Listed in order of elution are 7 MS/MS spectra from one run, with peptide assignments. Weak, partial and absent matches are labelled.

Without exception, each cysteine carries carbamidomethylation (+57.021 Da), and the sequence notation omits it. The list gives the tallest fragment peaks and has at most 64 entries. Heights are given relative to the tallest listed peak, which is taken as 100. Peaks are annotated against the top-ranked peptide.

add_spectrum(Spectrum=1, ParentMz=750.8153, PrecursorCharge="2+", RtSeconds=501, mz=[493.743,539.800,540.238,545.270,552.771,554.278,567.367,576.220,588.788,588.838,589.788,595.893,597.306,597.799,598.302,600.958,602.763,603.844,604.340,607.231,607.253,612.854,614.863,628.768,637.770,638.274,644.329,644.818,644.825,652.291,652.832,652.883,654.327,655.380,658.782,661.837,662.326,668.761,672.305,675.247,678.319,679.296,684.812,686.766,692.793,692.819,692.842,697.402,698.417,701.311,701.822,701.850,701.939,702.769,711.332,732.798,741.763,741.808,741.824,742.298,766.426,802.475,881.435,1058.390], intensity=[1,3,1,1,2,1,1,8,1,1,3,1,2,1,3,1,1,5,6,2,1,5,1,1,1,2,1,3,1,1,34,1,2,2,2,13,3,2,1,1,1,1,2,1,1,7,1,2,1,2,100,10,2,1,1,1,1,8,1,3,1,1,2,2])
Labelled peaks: 701.822 parent-H3PO4++, 741.808 parent-H2O++, 742.298 parent-NH3++, 668.761 b10-H2O++, 697.402 b6+, 607.231 y8++, 628.768 b10-H3PO4++, 766.426 b7-H3PO4+, 545.270 b9-H3PO4++
Plausible peptides:
- SISRPRS[+79.9663]S[+79.9663]RS[+79.9663]K: 35%
- S[+79.9663]ISRPRSS[+79.9663]RS[+79.9663]K: 10%
- S[+79.9663]IS[+79.9663]RPRSSRS[+79.9663]K: 10%
- SIS[+79.9663]RPRSS[+79.9663]RS[+79.9663]K: 5%

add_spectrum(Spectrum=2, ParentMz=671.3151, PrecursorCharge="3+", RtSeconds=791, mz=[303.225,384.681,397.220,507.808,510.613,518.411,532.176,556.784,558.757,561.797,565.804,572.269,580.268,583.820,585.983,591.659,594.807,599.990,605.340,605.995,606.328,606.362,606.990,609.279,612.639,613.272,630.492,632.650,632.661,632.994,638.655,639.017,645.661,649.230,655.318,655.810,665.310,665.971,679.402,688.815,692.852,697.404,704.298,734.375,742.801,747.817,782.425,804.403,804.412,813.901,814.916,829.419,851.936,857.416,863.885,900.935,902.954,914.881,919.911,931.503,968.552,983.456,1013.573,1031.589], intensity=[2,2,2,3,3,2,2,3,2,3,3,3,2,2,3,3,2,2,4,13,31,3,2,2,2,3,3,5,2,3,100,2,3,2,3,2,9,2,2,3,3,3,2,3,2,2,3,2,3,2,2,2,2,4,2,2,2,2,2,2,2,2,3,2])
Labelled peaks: none
Plausible peptides: no peptide assigned

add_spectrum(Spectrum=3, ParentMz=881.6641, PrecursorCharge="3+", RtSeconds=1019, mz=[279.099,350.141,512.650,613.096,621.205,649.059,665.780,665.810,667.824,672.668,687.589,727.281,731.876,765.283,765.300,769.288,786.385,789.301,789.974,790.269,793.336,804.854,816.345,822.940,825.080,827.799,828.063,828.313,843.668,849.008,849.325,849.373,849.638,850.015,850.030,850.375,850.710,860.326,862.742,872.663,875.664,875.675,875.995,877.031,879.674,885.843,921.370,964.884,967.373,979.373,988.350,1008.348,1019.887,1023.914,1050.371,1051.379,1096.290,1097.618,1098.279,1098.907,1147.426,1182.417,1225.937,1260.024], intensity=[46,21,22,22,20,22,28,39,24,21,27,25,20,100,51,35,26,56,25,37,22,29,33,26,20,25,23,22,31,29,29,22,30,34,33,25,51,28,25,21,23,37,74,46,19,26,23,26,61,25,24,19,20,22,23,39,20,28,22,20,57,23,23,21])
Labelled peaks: 765.283 y17+++, 875.995 parent-NH3+++, 1147.426 y17++, 279.099 b2+, 849.008 parent-H3PO4+++, 885.843 b13++, 988.350 y8+, 875.664 parent-H2O+++, 1182.417 b18-H2O++, 1050.371 y15++, 1225.937 b19-H2O++, 828.313 b12++, 350.141 b3+, 1098.907 y16++
Plausible peptides:
- DYAPPPRDY[+79.9663]TY[+79.9663]RDY[+79.9663]GHSSSR: 20%
- DYAPPPRDY[+79.9663]TY[+79.9663]RDYGHS[+79.9663]SSR: 15%
- DYAPPPRDY[+79.9663]TY[+79.9663]RDYGHSS[+79.9663]SR: 10%
- DYAPPPRDY[+79.9663]TY[+79.9663]RDYGHSSS[+79.9663]R: 5%

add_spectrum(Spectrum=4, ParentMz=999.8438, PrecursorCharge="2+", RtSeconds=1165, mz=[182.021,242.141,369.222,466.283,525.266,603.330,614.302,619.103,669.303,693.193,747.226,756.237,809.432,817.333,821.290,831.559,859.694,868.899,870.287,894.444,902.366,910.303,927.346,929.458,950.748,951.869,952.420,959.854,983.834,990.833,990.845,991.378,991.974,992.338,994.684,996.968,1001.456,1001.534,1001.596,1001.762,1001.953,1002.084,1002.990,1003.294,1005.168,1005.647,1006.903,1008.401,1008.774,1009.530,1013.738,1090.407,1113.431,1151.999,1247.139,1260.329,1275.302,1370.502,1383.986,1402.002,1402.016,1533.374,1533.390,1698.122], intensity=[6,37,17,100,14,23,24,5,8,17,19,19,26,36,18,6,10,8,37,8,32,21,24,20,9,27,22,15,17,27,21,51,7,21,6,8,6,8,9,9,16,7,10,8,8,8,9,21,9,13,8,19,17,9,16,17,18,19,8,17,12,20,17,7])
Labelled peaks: none
Plausible peptides: no peptide assigned

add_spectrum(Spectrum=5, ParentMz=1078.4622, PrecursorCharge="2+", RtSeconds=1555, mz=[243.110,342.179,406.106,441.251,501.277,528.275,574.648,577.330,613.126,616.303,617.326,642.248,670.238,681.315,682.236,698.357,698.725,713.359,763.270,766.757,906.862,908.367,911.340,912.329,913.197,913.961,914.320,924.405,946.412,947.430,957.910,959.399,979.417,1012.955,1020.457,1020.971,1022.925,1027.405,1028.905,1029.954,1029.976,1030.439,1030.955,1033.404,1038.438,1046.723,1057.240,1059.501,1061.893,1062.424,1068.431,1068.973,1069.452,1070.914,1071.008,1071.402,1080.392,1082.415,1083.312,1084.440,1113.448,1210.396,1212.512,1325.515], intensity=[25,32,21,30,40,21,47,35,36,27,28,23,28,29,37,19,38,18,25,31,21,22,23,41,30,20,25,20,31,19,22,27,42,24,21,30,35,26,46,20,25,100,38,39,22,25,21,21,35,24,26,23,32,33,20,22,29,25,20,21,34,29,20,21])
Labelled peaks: 501.277 y5+, 342.179 b3+, 1069.452 parent-NH3++, 946.412 y9+, 441.251 b4+, 616.303 y6+, 243.110 b2+, 1068.973 parent-H2O++, 1059.501 y10+, 528.275 b5+, 698.357 b7-H3PO4+
Plausible peptides:
- NQVVSS[+79.9663]TNGELNTDDPTAGR as its M+1 isotope: 20%
- NQVVSST[+79.9663]NGELNTDDPTAGR as its M+1 isotope: 15%
- NQVVSSTN[+0.9840]GELNT[+79.9663]DDPTAGR: 10%

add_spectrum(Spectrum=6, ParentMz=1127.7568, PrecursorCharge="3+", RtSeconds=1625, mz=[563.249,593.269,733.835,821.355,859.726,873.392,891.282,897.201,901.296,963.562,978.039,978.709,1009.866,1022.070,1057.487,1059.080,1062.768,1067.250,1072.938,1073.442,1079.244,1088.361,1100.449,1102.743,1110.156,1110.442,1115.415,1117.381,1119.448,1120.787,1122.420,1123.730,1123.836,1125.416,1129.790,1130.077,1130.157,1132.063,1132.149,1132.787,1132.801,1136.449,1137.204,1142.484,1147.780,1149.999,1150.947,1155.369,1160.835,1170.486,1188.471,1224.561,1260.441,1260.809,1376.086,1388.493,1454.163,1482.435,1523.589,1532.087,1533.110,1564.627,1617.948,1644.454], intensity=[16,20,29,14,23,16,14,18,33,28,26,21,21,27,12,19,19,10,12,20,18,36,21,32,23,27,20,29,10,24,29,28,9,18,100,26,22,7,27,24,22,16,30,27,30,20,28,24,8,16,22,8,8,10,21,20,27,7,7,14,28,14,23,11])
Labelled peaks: 873.392 b10+, 891.282 y7+, 1057.487 b12+, 1224.561 b14-H2O+
Plausible peptides:
- FPSGNQGGAGPSQGSGGGTGGSVY[+79.9663]TEDNDDDLY[+79.9663]G as its M+1 isotope: 20%
- FPSGNQGGAGPSQGS[+79.9663]GGGTGGSVYTEDNDDDLY[+79.9663]G as its M+1 isotope: 10%
- FPSGNQGGAGPSQGSGGGTGGS[+79.9663]VYTEDNDDDLY[+79.9663]G as its M+1 isotope: 5%

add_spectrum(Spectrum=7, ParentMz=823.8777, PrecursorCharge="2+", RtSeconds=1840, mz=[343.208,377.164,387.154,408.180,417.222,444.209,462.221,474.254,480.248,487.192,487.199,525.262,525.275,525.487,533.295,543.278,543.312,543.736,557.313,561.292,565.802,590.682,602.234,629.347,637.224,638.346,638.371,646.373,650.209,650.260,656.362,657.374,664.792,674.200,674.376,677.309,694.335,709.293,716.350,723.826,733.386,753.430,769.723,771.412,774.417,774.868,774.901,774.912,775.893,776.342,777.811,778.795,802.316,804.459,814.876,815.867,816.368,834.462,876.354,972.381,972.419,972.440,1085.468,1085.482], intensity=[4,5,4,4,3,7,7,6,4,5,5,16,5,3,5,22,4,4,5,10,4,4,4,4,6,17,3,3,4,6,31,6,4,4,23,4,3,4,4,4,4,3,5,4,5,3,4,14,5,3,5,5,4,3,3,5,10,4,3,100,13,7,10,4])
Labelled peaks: 972.381 y8+, 656.362 b7-H2O+, 674.376 b7+, 543.278 b6-H2O+, 1085.468 y9+, 561.292 b6+, 462.221 b5+, 444.209 b5-H2O+, 533.295 a6+, 771.412 b8+, 814.876 parent-NH3++
Plausible peptides:
- SLSSSVLPPSY[+79.9663]ASDR as its M+1 isotope: 45%
- SLSSSVLPPSYAS[+79.9663]DR as its M+1 isotope: 10%

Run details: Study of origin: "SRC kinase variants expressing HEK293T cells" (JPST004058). The biological source of the sample is Homo sapiens. Protein digestion was performed with trypsin.